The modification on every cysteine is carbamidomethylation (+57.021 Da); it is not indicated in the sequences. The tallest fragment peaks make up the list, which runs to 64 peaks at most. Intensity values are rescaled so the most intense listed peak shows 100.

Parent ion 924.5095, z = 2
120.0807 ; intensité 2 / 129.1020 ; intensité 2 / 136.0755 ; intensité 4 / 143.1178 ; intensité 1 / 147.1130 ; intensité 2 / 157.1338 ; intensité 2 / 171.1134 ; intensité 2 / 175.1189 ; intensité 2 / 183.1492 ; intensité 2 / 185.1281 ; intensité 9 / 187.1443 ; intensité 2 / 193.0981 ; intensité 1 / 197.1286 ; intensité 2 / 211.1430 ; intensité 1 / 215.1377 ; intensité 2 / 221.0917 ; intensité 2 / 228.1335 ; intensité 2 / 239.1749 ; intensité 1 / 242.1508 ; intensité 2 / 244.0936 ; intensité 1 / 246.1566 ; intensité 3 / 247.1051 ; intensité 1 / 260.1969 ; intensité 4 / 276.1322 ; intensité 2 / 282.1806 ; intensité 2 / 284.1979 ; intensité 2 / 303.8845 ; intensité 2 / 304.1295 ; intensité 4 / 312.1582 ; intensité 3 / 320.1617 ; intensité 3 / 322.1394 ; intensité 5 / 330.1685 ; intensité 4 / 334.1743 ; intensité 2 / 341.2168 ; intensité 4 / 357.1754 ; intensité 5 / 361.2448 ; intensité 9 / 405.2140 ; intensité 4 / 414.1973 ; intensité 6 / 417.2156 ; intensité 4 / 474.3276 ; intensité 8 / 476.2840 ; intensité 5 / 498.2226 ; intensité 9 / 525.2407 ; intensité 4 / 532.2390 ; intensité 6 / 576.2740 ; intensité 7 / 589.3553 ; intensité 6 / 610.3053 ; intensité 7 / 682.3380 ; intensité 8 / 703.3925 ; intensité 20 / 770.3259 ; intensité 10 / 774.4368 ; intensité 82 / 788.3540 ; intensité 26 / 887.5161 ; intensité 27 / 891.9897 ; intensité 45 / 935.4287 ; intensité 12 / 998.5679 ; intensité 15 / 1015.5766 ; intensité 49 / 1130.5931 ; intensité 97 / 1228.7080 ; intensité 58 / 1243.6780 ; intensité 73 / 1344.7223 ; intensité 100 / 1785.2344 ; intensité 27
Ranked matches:
- LAVGYTLDQIANDITLK (99%)
Calculated monoisotopic mass: 1847.0040 Da; Precursor error: +0.2 ppm; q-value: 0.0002; Precursor neutral mass: 1847.004 Da; Order not fixed by the main ion series: L1-A2
Ion assignments:
129.10 → y1-H2O
136.08 → imm. Y
143.12 → internal AV-CO
147.11 → y1
157.13 → a2
171.11 → internal AV
185.13 → b2
187.14 → internal TL-CO
193.10 → internal GY-CO
197.13 → internal TL-H2O
215.14 → internal TL
221.09 → internal GY
228.13 → internal AVG
242.15 → internal QI
244.09 → internal DQ
260.20 → y2
284.20 → b3
304.13 → internal GYT-H2O
320.16 → internal VGY
322.14 → internal GYT
341.22 → b4
357.18 → internal LDQ
361.24 → y3
414.20 → internal IAND
474.33 → y4
589.36 → y5
703.39 → y6
774.44 → y7
887.52 → y8
998.57 → y9-NH3
1015.58 → y9
1130.59 → y10
1243.68 → y11
1344.72 → y12

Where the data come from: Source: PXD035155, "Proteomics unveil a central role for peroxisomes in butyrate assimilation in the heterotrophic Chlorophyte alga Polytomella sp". Sample from Polytomella sp. SAG 198.80. The sample: strain: SAG 198.80; material: cells; medium: HAP medium with acetate (1 gC/L); time: exponential growth phase. Protein cleavage by trypsin. Instrument = Q Exactive HF.